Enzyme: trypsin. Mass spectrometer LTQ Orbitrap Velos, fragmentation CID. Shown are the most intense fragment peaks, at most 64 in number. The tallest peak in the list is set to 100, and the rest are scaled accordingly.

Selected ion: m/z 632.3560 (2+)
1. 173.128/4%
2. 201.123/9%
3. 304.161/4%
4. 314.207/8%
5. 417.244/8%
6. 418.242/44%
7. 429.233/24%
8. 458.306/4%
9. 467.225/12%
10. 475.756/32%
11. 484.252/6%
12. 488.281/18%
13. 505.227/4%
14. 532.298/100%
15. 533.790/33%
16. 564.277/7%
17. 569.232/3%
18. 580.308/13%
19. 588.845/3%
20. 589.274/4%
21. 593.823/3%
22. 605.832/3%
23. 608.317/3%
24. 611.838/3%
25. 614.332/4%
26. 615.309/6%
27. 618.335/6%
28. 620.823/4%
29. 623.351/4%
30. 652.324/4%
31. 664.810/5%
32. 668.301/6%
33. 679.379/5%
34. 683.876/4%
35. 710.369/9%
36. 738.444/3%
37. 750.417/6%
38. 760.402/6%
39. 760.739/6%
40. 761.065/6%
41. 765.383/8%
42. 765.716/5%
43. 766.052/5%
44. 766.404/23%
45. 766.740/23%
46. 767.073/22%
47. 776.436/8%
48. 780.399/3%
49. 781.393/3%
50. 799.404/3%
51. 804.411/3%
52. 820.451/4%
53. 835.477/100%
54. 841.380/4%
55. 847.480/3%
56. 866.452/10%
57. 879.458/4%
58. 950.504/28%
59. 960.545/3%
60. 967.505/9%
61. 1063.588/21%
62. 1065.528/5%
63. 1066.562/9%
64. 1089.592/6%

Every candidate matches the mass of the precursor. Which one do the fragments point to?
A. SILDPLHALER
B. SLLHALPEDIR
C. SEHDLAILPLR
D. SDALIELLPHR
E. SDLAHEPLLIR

Option A.

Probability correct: 99%
Assigned peaks:
a2+	173.128
b2+	201.123
y2+	304.161
b3+	314.207
y3+	417.244
y7++	418.242
b4+	429.233
y8++	475.756
y4+	488.281
y9++	532.298
y10++	588.845
y5-NH3+	608.317
prec-H2O++	623.351
b7+	776.436
y7+	835.477
y8+	950.504
b9+	960.545
y9+	1063.588
b10+	1089.592